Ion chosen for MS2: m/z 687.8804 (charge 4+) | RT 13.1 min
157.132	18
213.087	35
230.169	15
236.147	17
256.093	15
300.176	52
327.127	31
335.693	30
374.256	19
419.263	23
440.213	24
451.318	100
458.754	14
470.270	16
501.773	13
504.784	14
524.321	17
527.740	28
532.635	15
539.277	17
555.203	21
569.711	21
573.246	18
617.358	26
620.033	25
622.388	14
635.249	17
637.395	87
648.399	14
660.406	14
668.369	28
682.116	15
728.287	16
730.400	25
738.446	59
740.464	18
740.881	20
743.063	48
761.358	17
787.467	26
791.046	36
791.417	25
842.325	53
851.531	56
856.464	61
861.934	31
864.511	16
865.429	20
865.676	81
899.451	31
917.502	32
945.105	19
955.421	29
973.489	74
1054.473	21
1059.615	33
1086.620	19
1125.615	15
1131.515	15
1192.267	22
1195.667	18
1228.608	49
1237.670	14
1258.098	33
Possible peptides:
#1 [TMTpro]-NPTAVEGLGSEPDNLVITWK[TMTpro], 0.90
Formula: C111[13C]14H200N26[15N]4O38
Theoretical neutral mass: 2747.4991 Da
Intensity explained: 25%
Bond coverage: 8 of 19
Protein match: Neuronal cell adhesion molecule (NRCAM, Q92823)
Organism: Homo sapiens
Order not shown by the fragments: P2-T3, A4-V5, E6-L8, G9-V16
Assigned peaks: 451.318 -> y1 | 637.395 -> y2 | 738.446 -> y3 | 851.531 -> y4 | 327.127 -> PDN internal | 617.358 -> b3 | 787.467 -> b5 | 440.213 -> PDNL internal | 419.263 -> b1 | 1086.620 -> b8 | 1125.615 -> b9-H2O

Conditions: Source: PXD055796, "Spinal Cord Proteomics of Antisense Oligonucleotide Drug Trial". Organism(s): Homo sapiens. The sample: run type: fraction series; material: spinal cord tissue; extract: high-pH reversed-phase peptide fraction; fraction: 86. The sample was digested using trypsin. Spectra were recorded on Orbitrap Astral using HCD fragmentation.